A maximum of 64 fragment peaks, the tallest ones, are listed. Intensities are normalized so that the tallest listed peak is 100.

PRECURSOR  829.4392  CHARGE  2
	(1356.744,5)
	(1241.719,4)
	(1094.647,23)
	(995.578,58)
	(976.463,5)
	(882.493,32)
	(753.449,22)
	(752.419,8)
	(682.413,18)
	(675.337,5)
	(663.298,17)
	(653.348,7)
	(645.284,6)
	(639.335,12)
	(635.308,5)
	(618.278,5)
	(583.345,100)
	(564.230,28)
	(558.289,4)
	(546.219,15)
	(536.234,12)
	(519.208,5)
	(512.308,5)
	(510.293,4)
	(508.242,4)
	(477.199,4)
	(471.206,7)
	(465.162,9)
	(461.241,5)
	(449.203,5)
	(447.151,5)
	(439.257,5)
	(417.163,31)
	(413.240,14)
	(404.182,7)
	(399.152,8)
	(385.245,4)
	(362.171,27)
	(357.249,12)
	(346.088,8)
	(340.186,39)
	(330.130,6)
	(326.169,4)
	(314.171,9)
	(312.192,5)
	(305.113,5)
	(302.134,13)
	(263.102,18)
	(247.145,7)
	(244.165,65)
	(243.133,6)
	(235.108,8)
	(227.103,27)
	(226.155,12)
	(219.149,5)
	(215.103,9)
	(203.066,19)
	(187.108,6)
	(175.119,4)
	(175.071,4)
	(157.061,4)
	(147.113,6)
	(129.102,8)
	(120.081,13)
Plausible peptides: {"SDVDFVIEAVPEIPK": "99%"}
Formula: C76H120N16O25 | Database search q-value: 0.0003 | Order not shown by the fragments: S1-D2, P11-E12
Peak assignments: y5 at 583.345 | y2 at 244.165 | y9 at 995.578 | int. PEI at 340.186 | y8 at 882.493 | b4 at 417.163 | b5 at 564.230 | int. VDF at 362.171 | int. PE at 227.103 | y10 at 1094.647 | y7 at 753.449 | b2 at 203.066 | int. DF at 263.102 | y6 at 682.413 | b6 at 663.298 | b5-H2O at 546.219 | int. VIEA at 413.240 | imm. F at 120.081 | b3 at 302.134 | y3 at 357.249 | a5 at 536.234 | y2-H2O at 226.155 | int. DV at 215.103 | int. IEA at 314.171 | int. DF-CO at 235.108 | y1-H2O at 129.102 | b4-H2O at 399.152 | int. FV at 247.145 | int. DVD at 330.130 | b6-H2O at 645.284 | y1 at 147.113 | int. DV-CO at 187.108 | int. IE at 243.133 | int. VPEI at 439.257 | int. VDFV at 461.241 | int. FV-CO at 219.149 | y12 at 1356.744 | a6 at 635.308 | b9 at 976.463 | int. DVDF at 477.199 | y11 at 1241.719 | int. VPE at 326.169 | a2 at 175.071

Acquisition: Material from Verticillium dahliae JR2 was analysed. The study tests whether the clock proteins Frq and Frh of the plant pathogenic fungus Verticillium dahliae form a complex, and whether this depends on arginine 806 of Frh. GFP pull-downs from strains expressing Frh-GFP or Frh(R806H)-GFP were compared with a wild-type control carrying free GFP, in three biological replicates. Experimental condition: strain: JR2; material: mycelium; medium: simulated xylem medium; time: 2 days; extract: GFP pull-down eluate. Digestion protease: trypsin. Recorded on Q Exactive HF. The software merged each recognised isotope cluster into one peak at charge 1.